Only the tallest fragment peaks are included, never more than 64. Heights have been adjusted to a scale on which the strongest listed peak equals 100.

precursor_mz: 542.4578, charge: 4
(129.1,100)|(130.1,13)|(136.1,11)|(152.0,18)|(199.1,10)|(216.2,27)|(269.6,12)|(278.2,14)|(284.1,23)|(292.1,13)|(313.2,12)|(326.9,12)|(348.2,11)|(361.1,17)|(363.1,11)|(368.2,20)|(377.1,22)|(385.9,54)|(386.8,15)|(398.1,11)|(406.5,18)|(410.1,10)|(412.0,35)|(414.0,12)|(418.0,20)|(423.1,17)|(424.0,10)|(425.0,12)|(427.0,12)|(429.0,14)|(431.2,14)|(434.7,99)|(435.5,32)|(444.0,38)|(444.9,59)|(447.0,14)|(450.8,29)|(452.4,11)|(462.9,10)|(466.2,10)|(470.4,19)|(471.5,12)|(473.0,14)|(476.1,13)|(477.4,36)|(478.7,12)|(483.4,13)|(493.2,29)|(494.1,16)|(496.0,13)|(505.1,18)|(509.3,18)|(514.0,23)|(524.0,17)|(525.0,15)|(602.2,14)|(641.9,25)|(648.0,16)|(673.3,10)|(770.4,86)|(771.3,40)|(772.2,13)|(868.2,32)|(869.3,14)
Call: KDDSHSAEDS[+79.9663]EDEKDDHK [60%]; alternatively KDDSHS[+79.9663]AEDSEDEKDDHK [35%]; alternatively KDDS[+79.9663]HSAEDSEDEKDDHK [5%]
Organism: Mus musculus
Peaks accounted for, assuming the first: 129.1 y1-H2O; 493.2 b9++; 514.0 y4; 284.1 y2; 292.1 b5++

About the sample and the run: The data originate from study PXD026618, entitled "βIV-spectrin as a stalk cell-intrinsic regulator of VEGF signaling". The sample was sourced from Mus musculus. Recorded for this sample: material: endothelial cells; extract: phosphopeptide enrichment, TiO2. Instrument: Orbitrap Fusion Lumos. MS2 resolution: low (0.5 m/z tolerance).